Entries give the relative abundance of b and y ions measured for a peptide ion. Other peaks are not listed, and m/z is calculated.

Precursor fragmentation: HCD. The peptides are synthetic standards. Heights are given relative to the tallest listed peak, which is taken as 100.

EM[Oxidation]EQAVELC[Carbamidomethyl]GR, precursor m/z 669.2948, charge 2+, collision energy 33
Mz 175.119 Int 100 [y1]
Mz 232.140 Int 62 [y2]
Mz 277.085 Int 84 [b2]
Mz 406.128 Int 13 [b3]
Mz 534.186 Int 15 [b4]
Mz 605.224 Int 15 [b5]
Mz 1061.504 Int 24 [y9]

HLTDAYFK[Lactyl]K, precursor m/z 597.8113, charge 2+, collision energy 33
Mz 147.113 Int 21 [y1]
Mz 251.150 Int 100 [b2]
Mz 347.229 Int 62 [y2]
Mz 352.198 Int 6 [b3]
Mz 467.225 Int 11 [b4]
Mz 494.297 Int 29 [y3]
Mz 538.262 Int 17 [b5]
Mz 657.361 Int 12 [y4]
Mz 701.325 Int 25 [b6]
Mz 728.398 Int 22 [y5]
Mz 843.425 Int 12 [y6]
Mz 848.394 Int 24 [b7]
Mz 944.472 Int 77 [y7]
Mz 1048.510 Int 5 [b8]
Mz 1057.556 Int 33 [y8]

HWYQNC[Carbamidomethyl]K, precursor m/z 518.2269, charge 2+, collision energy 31
Mz 147.113 Int 63 [y1]
Mz 307.143 Int 39 [y2]
Mz 324.146 Int 100 [b2]
Mz 365.159 Int 3 [b5++]
Mz 421.186 Int 48 [y3]
Mz 487.209 Int 25 [b3]
Mz 549.245 Int 16 [y4]
Mz 615.267 Int 26 [b4]
Mz 712.308 Int 98 [y5]
Mz 729.310 Int 25 [b5]
Mz 889.341 Int 3 [b6]
Mz 898.388 Int 85 [y6]

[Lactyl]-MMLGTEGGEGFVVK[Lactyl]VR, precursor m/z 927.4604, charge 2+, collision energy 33
Mz 175.119 Int 59 [y1]
Mz 274.187 Int 12 [y2]
Mz 474.303 Int 26 [y3]
Mz 573.372 Int 25 [y4]
Mz 672.440 Int 22 [y5]
Mz 876.530 Int 46 [y7]
Mz 1005.573 Int 10 [y8]
Mz 1062.594 Int 28 [y9]
Mz 1119.616 Int 100 [y10]
Mz 1248.658 Int 36 [y11]
Mz 1349.706 Int 18 [y12]
Mz 1406.727 Int 64 [y13]
Mz 1519.812 Int 17 [y14]

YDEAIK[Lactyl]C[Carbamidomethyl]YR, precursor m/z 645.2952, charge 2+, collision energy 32
Mz 175.119 Int 68 [y1]
Mz 279.098 Int 100 [b2]
Mz 338.182 Int 4 [y2]
Mz 408.140 Int 32 [b3]
Mz 476.708 Int 8 [b7++]
Mz 479.177 Int 35 [b4]
Mz 792.377 Int 2 [b6]

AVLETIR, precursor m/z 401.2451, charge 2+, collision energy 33
Mz 171.113 Int 24 [b2]
Mz 175.119 Int 28 [y1]
Mz 284.197 Int 1 [b3]
Mz 288.203 Int 5 [y2]
Mz 316.192 Int 1 [y5++]
Mz 389.251 Int 34 [y3]
Mz 518.293 Int 46 [y4]
Mz 631.377 Int 100 [y5]
Mz 730.446 Int 3 [y6]

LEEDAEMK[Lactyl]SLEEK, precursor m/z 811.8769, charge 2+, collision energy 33
Mz 147.113 Int 62 [y1]
Mz 243.134 Int 100 [b2]
Mz 276.155 Int 15 [y2]
Mz 605.314 Int 59 [y5]
Mz 805.430 Int 33 [y6]
Mz 936.471 Int 18 [y7]
Mz 1065.513 Int 22 [y8]
Mz 1251.577 Int 15 [y10]
Mz 1380.620 Int 17 [y11]

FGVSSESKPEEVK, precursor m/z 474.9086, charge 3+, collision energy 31
Mz 147.113 Int 95 [y1]
Mz 205.097 Int 81 [b2]
Mz 246.181 Int 66 [y2]
Mz 301.163 Int 12 [y5++]
Mz 304.166 Int 22 [b3]
Mz 365.211 Int 1 [y6++]
Mz 375.224 Int 17 [y3]
Mz 391.198 Int 4 [b4]
Mz 408.727 Int 15 [y7++]
Mz 473.248 Int 10 [y8++]
Mz 504.266 Int 4 [y4]
Mz 516.764 Int 37 [y9++]
Mz 524.751 Int 1 [b10++]
Mz 560.280 Int 100 [y10++]
Mz 589.272 Int 4 [b11++]
Mz 601.319 Int 75 [y5]
Mz 607.272 Int 1 [b6]
Mz 609.814 Int 33 [y11++]
Mz 638.325 Int 70 [y12++]
Mz 729.414 Int 12 [y6]
Mz 816.446 Int 26 [y7]
Mz 945.489 Int 16 [y8]
Mz 1032.521 Int 11 [y9]
Mz 1048.495 Int 1 [b10]
Mz 1119.553 Int 19 [y10]
Mz 1177.537 Int 1 [b11]

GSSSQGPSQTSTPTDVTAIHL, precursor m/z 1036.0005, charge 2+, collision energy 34
Mz 269.161 Int 100 [y2]
Mz 382.245 Int 14 [y3]
Mz 453.282 Int 27 [y4]
Mz 554.330 Int 22 [y5]
Mz 653.398 Int 18 [y6]
Mz 812.912 Int 8 [y16++]
Mz 869.473 Int 8 [y8]
Mz 966.525 Int 71 [y9]
Mz 1067.573 Int 17 [y10]
Mz 1154.605 Int 31 [y11]
Mz 1255.653 Int 26 [y12]
Mz 1567.796 Int 17 [y15]
Mz 1624.818 Int 18 [y16]

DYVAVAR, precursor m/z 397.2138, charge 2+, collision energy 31
Mz 175.119 Int 19 [y1]
Mz 208.634 Int 1 [y4++]
Mz 246.156 Int 9 [y2]
Mz 258.169 Int 3 [y5++]
Mz 279.098 Int 43 [b2]
Mz 339.700 Int 1 [y6++]
Mz 345.224 Int 23 [y3]
Mz 378.166 Int 6 [b3]
Mz 416.262 Int 100 [y4]
Mz 449.203 Int 2 [b4]
Mz 515.330 Int 97 [y5]
Mz 548.271 Int 1 [b5]
Mz 619.309 Int 1 [b6]
Mz 678.393 Int 1 [y6]

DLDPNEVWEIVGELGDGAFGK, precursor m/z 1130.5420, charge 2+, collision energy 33
Mz 147.113 Int 15 [y1]
Mz 204.134 Int 26 [y2]
Mz 229.118 Int 18 [b2]
Mz 344.145 Int 12 [b3]
Mz 351.203 Int 46 [y3]
Mz 422.240 Int 12 [y4]
Mz 479.261 Int 71 [y5]
Mz 555.241 Int 29 [b5]
Mz 594.288 Int 19 [y6]
Mz 651.310 Int 61 [y7]
Mz 684.284 Int 24 [b6]
Mz 764.394 Int 45 [y8]
Mz 783.352 Int 32 [b7]
Mz 893.436 Int 16 [y9]
Mz 950.458 Int 100 [y10]
Mz 969.431 Int 8 [b8]
Mz 1049.526 Int 62 [y11]
Mz 1098.474 Int 9 [b9]
Mz 1162.610 Int 36 [y12]
Mz 1211.558 Int 5 [b10]
Mz 1291.653 Int 34 [y13]
Mz 1477.732 Int 56 [y14]
Mz 1576.801 Int 17 [y15]